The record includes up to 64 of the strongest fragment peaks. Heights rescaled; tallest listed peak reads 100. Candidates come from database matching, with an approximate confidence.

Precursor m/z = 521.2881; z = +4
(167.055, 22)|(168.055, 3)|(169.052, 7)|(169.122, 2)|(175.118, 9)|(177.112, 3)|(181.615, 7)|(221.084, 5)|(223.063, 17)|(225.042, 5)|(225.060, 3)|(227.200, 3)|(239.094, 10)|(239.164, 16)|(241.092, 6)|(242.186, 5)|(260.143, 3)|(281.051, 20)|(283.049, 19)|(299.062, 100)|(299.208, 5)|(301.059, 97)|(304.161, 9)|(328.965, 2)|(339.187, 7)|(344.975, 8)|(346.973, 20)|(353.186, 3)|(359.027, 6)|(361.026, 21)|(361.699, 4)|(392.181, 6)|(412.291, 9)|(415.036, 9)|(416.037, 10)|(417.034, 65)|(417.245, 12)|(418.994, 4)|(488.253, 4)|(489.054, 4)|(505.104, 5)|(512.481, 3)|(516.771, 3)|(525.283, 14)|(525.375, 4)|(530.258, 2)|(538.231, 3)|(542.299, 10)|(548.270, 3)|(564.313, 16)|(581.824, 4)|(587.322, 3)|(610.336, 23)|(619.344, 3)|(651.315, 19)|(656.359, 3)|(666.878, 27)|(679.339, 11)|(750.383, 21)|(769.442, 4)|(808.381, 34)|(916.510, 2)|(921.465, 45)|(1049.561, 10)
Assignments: 175.12 y1 +R, 304.16 y2 +E, 417.25 y3 +L, 564.31 y4 +F, 679.34 y5 +D, 808.38 y6 +E, 921.47 y7 +I, 1049.56 y8 +K, 525.28 y8²⁺, 581.82 y9²⁺ +L, 610.34 y10²⁺ +G, 666.88 y11²⁺ +L, 260.14 b2 +MK, 488.25 b4 +LD, 651.32 b5 +Y, 750.38 b6 +V, 516.77 y8-NH3²⁺, 299.21 int GLK, 392.18 int LDY, 412.29 int LGLK
Peptide call: MKLDYVLGLKIEDFLER
P(correct): 99%
Modifications: none; Theoretical neutral mass: 2081.1231 Da; Share of listed intensity explained: 34%; Taxon: Drosophila melanogaster; Neutral mass: 2081.123 Da

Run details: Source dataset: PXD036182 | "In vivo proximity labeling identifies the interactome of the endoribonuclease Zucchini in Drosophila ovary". The analysed material came from Drosophila melanogaster. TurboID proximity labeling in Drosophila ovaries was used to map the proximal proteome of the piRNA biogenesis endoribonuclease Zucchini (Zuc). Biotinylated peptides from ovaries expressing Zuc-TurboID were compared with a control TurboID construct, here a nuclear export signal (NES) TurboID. The sample: material: ovary; extract: streptavidin-enriched biotinylated peptides. enzyme=trypsin. Mass spectrometer Orbitrap Eclipse, fragmentation HCD.